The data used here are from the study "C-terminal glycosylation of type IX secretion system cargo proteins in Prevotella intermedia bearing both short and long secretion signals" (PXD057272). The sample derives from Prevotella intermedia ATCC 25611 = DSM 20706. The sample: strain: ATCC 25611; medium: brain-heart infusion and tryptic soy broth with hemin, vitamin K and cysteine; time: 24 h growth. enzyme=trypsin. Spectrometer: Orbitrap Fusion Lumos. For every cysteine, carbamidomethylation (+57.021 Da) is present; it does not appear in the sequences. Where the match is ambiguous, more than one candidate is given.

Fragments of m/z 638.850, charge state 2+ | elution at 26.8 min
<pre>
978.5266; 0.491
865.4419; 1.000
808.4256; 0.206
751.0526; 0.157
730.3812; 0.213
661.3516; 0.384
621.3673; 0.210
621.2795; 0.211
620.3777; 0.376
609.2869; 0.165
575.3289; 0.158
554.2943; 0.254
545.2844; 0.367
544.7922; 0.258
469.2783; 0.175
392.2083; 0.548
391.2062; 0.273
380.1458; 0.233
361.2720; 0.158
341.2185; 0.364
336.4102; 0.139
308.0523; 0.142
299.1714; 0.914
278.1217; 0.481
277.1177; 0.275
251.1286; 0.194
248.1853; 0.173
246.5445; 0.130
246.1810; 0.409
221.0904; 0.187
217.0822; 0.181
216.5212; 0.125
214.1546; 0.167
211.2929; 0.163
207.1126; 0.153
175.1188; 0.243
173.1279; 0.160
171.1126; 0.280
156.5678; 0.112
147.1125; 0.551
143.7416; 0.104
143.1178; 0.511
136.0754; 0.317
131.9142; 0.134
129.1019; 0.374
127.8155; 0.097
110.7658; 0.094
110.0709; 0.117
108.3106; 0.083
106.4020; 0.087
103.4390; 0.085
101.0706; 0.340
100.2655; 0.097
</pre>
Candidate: AVQLGFGEAKEK - firm, 99%
Chemical formula: C57H93N15O18 | Calculated monoisotopic mass: 1275.6823 Da | Bonds covered: 6 of 11 | Protein match: Large ribosomal subunit protein uL3 (rplC, A0A0S3UJT6) | Species: Prevotella intermedia | Neutral mass: 1275.685 Da | Residues the ladder does not order: A1-V2, G7-E11
Labelled peaks: y1 = 147.1125, y6 = 661.3516, y7 = 808.4256, y8 = 865.4419, y9 = 978.5266, b2 = 171.1126, b3 = 299.1714, b5 = 469.2783, y1-H2O = 129.1019, y10-H2O²⁺ = 544.7922, y10-NH3²⁺ = 545.2844, a2 = 143.1178, int. VQL = 341.2185, imm(Q) = 101.0706